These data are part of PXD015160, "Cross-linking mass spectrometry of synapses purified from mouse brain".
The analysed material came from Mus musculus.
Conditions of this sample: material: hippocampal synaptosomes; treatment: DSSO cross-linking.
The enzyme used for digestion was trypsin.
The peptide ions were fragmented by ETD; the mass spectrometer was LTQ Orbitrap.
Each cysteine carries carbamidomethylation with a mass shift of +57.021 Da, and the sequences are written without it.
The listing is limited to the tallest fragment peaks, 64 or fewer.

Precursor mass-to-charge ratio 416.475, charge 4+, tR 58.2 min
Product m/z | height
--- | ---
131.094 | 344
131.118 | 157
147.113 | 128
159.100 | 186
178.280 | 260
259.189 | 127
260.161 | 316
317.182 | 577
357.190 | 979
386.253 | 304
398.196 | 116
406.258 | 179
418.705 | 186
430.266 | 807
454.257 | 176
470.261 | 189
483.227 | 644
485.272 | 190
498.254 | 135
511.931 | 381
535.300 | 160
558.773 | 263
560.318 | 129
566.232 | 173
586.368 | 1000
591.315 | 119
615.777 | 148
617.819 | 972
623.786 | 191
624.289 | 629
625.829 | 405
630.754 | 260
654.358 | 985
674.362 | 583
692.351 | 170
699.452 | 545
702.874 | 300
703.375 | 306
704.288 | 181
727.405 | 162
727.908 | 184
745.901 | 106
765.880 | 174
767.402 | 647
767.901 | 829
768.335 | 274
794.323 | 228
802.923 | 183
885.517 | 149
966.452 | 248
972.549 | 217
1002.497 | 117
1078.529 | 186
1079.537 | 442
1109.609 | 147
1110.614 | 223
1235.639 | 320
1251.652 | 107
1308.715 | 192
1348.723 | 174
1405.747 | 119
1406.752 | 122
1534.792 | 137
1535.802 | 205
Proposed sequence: LEGLRLEGSHTPEPK
Estimated probability: 99%
Modified residues: none
Calculated monoisotopic mass: 1661.8737 Da
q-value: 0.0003
Organism: Mus musculus
Residues the ladder does not order: T11-P12, E13-P14
Peaks accounted for:
- 147.113: y1
- 470.261: y4
- 131.094: z1
- 357.190: z3
- 692.351: z6
- 418.705: z8^2
- 483.227: z9^2
- 1078.529: z10
- 617.819: z11^2
- 674.362: z12^2
- 702.874: z13^2
- 131.118: c1
- 260.161: c2
- 317.182: c3
- 430.266: c4
- 586.368: c5
- 699.452: c6
- 885.517: c8
- 972.549: c9
- 1109.609: c10
- 654.358: c12^2
- 767.402: c14^2
- 966.452: z9+H
- 1079.537: z10+H
- 1235.639: z11+H
- 1348.723: z12+H
- 1405.747: z13+H
- 1534.792: z14+H
- 703.375: z13^2+i
- 767.901: c14^2+i
- 1406.752: z13+H+i
- 1535.802: z14+H+i